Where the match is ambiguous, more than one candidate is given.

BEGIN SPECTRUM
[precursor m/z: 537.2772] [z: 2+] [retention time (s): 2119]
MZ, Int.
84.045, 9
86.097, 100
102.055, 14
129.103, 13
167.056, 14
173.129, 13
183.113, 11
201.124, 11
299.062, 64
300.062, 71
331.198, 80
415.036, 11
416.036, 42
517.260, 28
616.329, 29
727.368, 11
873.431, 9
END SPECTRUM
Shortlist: {"LSEQVADPSK": "very likely"}
Modified residues: none; Molecular formula: C45H76N12O18; Mass error: -0.2 ppm; Backbone bonds with an ion: 4 of 9; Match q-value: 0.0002; Measured neutral mass: 1072.540 Da
Assignments: 84.05 = Imm-E-H2O; 86.10 = Imm-L/I; 102.06 = Imm-E; 129.10 = y1-H2O; 173.13 = a2; 183.11 = b2-H2O; 201.12 = b2; 331.20 = y3; 517.26 = y5; 616.33 = y6; 727.37 = y7-NH3; 873.43 = y8

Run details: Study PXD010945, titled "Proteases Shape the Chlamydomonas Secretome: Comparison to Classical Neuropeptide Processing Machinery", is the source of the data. organism=Chlamydomonas reinhardtii. Conditions of this sample: material: soluble secretome of mating gametes; extract: SDS-PAGE gel slice, tryptic digest. Proteins were digested with trypsin. Spectrometer: Orbitrap Fusion.